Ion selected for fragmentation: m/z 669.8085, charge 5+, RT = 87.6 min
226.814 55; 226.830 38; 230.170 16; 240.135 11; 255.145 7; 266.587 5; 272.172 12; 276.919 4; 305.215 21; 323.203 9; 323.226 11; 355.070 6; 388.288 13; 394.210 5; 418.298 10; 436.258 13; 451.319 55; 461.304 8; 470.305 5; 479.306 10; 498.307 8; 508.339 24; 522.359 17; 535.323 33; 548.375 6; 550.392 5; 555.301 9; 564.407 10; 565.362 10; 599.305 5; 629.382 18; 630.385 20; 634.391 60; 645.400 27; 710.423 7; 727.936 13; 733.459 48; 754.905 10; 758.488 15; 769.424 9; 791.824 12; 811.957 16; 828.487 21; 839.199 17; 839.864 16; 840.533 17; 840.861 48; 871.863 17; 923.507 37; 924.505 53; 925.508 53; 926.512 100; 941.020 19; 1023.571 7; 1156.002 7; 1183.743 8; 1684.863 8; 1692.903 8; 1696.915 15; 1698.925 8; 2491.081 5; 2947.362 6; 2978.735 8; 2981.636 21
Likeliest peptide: [TMTpro]-MVVVPAAATIK[TMTpro]PSETLALSVLHGK[TMTpro]
Confidence in the match: 0.90
Lower-ranked matches: nothing close
Modifications: a TMTpro tag on the N-terminus, a TMTpro tag on K11 and a TMTpro tag on K24 | Error: -0.8 ppm | Source protein: Protease (Bd2692, Q6MJS6) | Residues: 393-416 | Protein's organism: Bdellovibrio bacteriovorus | Measured neutral mass: 3344.006 Da
Assigned peaks:
mz,ion
451.32,y1
508.34,y2
645.40,y3
323.20,y3²⁺
758.49,y4
828.49,y13²⁺
791.82,y17³⁺
436.26,b1
535.32,b2
634.39,b3
733.46,b4
840.53,y5-NH3
727.94,y11-NH3²⁺
240.14,internal-PAA
599.31,internal-PSETLA
305.22,cleaved tag

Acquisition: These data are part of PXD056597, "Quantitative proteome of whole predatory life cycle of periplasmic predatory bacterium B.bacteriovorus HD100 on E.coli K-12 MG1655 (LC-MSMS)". Origin (species): Bdellovibrio bacteriovorus HD100. Sample details: strain: HD100 and K-12 MG1655; material: cell pellet; genotype: wild type; medium: Ca/HEPES buffer. Proteolytic enzyme: trypsin. Mass spectrometer: Orbitrap Fusion Lumos.